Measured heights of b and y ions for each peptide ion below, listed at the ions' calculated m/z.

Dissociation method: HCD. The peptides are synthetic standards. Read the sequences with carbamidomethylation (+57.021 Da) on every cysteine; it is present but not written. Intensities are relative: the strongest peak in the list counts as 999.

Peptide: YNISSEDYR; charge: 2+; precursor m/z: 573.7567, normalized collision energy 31
756.316	999 <y_6>
278.114	922 <b_2>
338.182	603 <y_2>
869.400	593 <y_7>
669.284	373 <y_5>
983.443	163 <y_8>
582.252	67 <y_4>
453.209	64 <y_3>
391.198	52 <b_3>
175.119	48 <y_1>
478.230	12 <b_4>
435.204	8 <y_7++>

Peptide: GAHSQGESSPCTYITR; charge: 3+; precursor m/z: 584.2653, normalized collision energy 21
455.726	999 <y_7++>
841.344	261 <b_9>
910.445	246 <y_7>
653.362	126 <y_5>
421.175	104 <b_9++>
552.314	92 <y_4>
499.242	68 <y_8++>
813.392	64 <y_6>
667.279	57 <b_7>
389.251	56 <y_3>
754.311	55 <b_8>
549.717	37 <b_11++>
377.659	31 <b_8++>
276.167	31 <y_2>
334.143	23 <b_7++>
600.241	23 <b_12++>
469.702	22 <b_10++>
327.184	19 <y_5++>
738.315	15 <b_14++>
681.773	14 <b_13++>
175.119	13 <y_1>
481.215	12 <b_5>
538.237	11 <b_6>
542.758	9 <y_9++>
997.477	8 <y_8>
1084.509	8 <y_9>
1098.427	7 <b_11>
276.661	7 <y_4++>
353.157	6 <b_4>
266.125	5 <b_3>
788.838	5 <b_15++>
129.066	4 <b_2>

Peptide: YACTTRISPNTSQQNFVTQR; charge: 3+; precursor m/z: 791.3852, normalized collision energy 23
953.451	999 <b_8>
710.352	984 <y_12++>
1069.524	734 <y_18++>
404.225	679 <y_3>
892.464	672 <y_7>
764.405	625 <y_6>
1020.522	532 <y_8>
989.509	491 <y_17++>
804.875	467 <b_14++>
633.301	367 <b_11++>
235.108	361 <b_2>
740.846	350 <b_13++>
866.419	346 <b_7>
753.868	322 <y_13++>
650.362	318 <y_5>
935.431	311 <b_16++>
503.294	308 <y_4>
395.138	275 <b_3>
676.817	268 <b_12++>
604.805	248 <y_10++>
984.965	247 <b_17++>
938.985	233 <y_16++>
1107.554	204 <y_9>
554.281	203 <y_9++>
1105.043	195 <y_19++>
175.119	189 <y_1>
861.897	181 <b_15++>
510.765	172 <y_8++>
1164.547	99 <b_10>
1265.594	99 <b_11>
446.735	98 <y_7++>
303.178	97 <y_2>
1352.626	95 <b_12>
582.777	90 <b_10++>
810.410	82 <y_14++>
753.335	79 <b_6>
477.229	75 <b_8++>
1480.685	64 <b_13>
525.755	58 <b_9++>

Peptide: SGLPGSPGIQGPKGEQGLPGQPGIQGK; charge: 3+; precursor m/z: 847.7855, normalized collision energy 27
881.484	999 <y_9>
1142.606	783 <y_24++>
1022.053	567 <y_21++>
599.351	526 <y_6>
441.246	474 <y_9++>
784.431	353 <y_8>
258.145	169 <b_3>
1094.079	168 <y_23++>
499.251	153 <b_6>
824.444	99 <y_17++>
1065.569	92 <y_22++>
1051.589	90 <y_11>
888.474	85 <y_18++>
332.193	74 <y_3>
830.936	60 <b_18++>
204.134	55 <y_2>
355.198	52 <b_4>
147.113	37 <y_1>

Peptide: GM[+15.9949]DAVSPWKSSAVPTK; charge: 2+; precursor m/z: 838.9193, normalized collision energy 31
345.213	999 <y_3>
1100.610	357 <y_10>
1187.642	330 <y_11>
391.128	201 <b_4>
1332.625	154 <b_13>
320.091	150 <b_3>
147.113	139 <y_1>
248.160	115 <y_2>
679.377	52 <y_13++>
444.282	48 <y_4>
594.325	46 <y_11++>

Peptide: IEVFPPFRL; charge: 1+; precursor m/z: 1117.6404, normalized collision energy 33
1004.556	999 <y_8>
875.514	254 <y_7>
629.377	231 <y_5>
243.134	152 <b_2>
342.202	117 <b_3>
986.546	69 <b_8>
776.445	57 <y_6>
586.324	24 <b_5>
489.271	24 <b_4>
532.324	21 <y_4>
288.203	15 <y_2>
830.445	15 <b_7>

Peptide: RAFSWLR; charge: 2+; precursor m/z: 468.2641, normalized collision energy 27
175.119	999 <y_1>
761.409	745 <b_6>
648.325	602 <b_5>
779.420	481 <y_6>
708.383	232 <y_5>
462.246	128 <b_4>
561.314	102 <y_4>
324.666	58 <b_5++>
288.203	28 <y_2>
375.214	27 <b_3>
354.695	15 <y_5++>

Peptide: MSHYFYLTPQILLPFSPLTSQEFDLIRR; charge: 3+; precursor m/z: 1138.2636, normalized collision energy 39
356.139	999 <b_3>
175.119	442 <y_1>
557.388	347 <y_4>
519.202	248 <b_4>
666.270	187 <b_5>
903.481	107 <y_15++>
829.334	93 <b_6>
279.198	76 <y_4++>
1043.465	67 <b_8>
942.418	49 <b_7>
737.904	48 <y_12++>
819.484	44 <y_6>
1474.801	37 <y_12>

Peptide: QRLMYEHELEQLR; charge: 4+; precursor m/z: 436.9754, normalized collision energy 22
608.801	999 <y_9++>
416.262	640 <y_3>
600.795	483 <b_9++>
398.251	466 <b_3>
288.203	459 <y_2>
665.316	397 <b_10++>
544.253	324 <b_8++>
545.304	284 <y_4>
527.270	211 <y_8++>
674.322	199 <y_10++>
529.292	195 <b_4>
462.749	192 <y_7++>
658.388	177 <y_5>
175.119	148 <y_1>
787.431	131 <y_6>
199.629	111 <b_3++>
539.612	108 <y_12+++>
285.167	101 <b_2>
406.203	61 <y_9+++>
479.732	60 <b_7++>
265.149	54 <b_4++>
208.634	44 <y_3++>

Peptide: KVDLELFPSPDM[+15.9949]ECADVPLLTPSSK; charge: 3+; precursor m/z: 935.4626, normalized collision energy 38
418.230	999 <y_4>
842.498	469 <y_8>
519.277	318 <y_5>
845.477	241 <b_7>
234.145	166 <y_2>
321.177	146 <y_3>
698.408	137 <b_6>
632.361	111 <y_6>
585.324	73 <b_5>
343.198	73 <b_3>
1029.562	70 <b_9>
147.113	68 <y_1>
1056.594	53 <y_10>
1127.631	49 <y_11>
941.567	47 <y_9>
456.282	41 <b_4>
942.529	38 <b_8>
745.445	36 <y_7>
421.753	34 <y_8++>
1287.661	27 <y_12>
228.171	22 <b_2>
1241.641	18 <b_11>

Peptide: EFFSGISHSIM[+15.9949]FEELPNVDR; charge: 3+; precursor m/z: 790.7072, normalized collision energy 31
600.310	999 <y_5>
277.118	315 <b_2>
842.437	310 <y_7>
300.659	242 <y_5++>
175.119	241 <y_1>
1118.548	190 <y_9>
713.394	185 <y_6>
1047.502	166 <y_18++>
973.967	145 <y_17++>
845.399	100 <y_14++>
971.479	92 <y_8>
1465.699	82 <y_12>
801.883	78 <y_13++>
503.257	72 <y_4>
930.451	67 <y_16++>
1105.531	63 <b_10>
1265.583	54 <y_10>
1252.567	44 <b_11>
1378.667	38 <y_11>
389.214	36 <y_3>